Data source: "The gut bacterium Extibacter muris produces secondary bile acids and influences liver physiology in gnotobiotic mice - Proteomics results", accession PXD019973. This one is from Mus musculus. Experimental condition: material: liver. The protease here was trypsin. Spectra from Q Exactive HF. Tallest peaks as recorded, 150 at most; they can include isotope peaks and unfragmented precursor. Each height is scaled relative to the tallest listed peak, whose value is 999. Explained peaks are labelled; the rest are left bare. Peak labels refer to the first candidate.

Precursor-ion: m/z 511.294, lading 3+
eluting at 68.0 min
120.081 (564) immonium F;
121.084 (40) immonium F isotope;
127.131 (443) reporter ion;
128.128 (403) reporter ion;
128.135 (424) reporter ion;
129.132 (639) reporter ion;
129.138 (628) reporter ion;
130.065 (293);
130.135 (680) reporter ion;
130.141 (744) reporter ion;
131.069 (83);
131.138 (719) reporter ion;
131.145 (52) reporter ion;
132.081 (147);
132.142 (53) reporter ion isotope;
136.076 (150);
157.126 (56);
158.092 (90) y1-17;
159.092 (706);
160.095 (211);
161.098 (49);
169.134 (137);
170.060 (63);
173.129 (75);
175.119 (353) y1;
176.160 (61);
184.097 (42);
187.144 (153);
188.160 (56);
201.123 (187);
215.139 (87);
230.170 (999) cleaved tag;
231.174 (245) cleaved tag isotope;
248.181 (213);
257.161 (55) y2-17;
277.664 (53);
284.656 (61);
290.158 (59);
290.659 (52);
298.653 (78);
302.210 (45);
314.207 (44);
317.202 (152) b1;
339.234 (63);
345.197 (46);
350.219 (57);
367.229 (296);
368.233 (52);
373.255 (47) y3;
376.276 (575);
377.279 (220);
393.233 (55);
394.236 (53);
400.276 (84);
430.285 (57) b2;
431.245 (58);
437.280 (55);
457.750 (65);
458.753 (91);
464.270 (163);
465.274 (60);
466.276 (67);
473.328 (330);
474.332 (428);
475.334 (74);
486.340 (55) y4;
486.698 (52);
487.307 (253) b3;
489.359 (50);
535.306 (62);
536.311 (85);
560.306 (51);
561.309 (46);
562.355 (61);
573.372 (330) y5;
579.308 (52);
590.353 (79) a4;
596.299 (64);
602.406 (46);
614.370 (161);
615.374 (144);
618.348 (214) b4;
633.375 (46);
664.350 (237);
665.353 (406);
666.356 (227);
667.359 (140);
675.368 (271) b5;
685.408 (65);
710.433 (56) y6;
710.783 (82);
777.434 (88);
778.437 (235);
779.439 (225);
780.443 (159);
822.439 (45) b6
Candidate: (tmt)-SLGMGFHSLVVR
ID confidence: high
Mods: a TMT 6/10/11-plex tag on the N-terminus
Formula: C66[13C]4H115N18[15N]O17S
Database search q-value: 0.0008
Protein's organism: Mus musculus
Neutral mass: 1530.860 Da